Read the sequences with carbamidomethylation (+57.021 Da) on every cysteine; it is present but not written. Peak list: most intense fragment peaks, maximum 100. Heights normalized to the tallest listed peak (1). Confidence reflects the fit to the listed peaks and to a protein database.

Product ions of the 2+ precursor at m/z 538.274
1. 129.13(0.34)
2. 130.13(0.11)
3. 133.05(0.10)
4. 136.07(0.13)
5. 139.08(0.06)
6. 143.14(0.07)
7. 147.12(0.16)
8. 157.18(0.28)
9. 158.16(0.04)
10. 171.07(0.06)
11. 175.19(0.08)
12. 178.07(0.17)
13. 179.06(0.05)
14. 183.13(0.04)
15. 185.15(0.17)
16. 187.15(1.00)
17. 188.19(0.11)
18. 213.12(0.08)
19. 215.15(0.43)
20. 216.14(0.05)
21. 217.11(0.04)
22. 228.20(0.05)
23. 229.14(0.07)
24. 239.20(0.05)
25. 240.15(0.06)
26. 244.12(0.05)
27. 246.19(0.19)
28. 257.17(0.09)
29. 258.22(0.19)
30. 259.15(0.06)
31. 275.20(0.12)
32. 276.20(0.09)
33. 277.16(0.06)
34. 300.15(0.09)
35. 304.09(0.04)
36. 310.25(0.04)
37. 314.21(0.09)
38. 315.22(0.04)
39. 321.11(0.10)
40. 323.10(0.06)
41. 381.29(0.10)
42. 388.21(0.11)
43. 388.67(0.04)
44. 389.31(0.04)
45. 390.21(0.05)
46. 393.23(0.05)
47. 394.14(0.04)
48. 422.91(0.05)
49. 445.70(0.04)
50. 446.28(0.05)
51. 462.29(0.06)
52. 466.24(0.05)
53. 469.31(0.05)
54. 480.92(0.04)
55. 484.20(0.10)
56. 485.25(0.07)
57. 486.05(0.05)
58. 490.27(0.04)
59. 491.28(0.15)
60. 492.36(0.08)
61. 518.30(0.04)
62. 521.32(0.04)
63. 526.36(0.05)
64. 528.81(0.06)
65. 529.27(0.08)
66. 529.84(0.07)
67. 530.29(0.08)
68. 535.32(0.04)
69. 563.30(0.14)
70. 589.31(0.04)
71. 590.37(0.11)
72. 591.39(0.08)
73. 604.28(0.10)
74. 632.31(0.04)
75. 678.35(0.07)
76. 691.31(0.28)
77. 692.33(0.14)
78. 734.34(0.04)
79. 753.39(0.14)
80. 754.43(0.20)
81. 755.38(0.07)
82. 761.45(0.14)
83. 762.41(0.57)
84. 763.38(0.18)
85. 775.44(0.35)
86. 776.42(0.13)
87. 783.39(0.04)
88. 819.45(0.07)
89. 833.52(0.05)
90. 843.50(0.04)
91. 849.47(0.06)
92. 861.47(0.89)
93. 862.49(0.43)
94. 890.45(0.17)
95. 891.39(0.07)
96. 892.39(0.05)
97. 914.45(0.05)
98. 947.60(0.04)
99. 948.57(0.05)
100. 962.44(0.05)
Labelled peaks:
* 175.19 = y1
* 246.19 = y2
* 490.27 = y4
* 604.28 = y5
* 691.31 = y6
* 762.41 = y7
* 861.47 = y8
* 215.15 = b2
* 314.21 = b3
* 157.18 = y1-H2O
* 228.20 = y2-H2O
* 229.14 = y2-NH3
* 843.50 = y8-H2O
* 187.15 = a2
* 529.27 = precursor-H2O^2
* 692.33 = y6+i
* 763.38 = y7+i
* 862.49 = y8+i
Peptide call: TIVASNEDAR
Posterior probability: 0.99
Modifications: none
Elemental formula: C43H74N14O18
Theoretical neutral mass: 1074.5306 Da
Matched intensity: 42%
Backbone bonds with an ion: 7 of 9
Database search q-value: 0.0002
Protein: DSBA oxidoreductase (Nmar_0829, A9A5L4)

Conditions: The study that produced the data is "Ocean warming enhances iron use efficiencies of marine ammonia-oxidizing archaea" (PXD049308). organism=Nitrosopumilus maritimus SCM1. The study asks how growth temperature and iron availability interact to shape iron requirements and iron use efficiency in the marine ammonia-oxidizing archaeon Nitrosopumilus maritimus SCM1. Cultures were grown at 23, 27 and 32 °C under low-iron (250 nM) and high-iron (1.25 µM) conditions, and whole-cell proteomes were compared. Experimental condition: strain: SCM1; material: whole cells; medium: trace metal clean medium with 1 mM ammonia. For digestion, trypsin was used. Note that the instrument was Orbitrap Fusion. Fragments were measured at unit resolution, so match them within 0.5 m/z.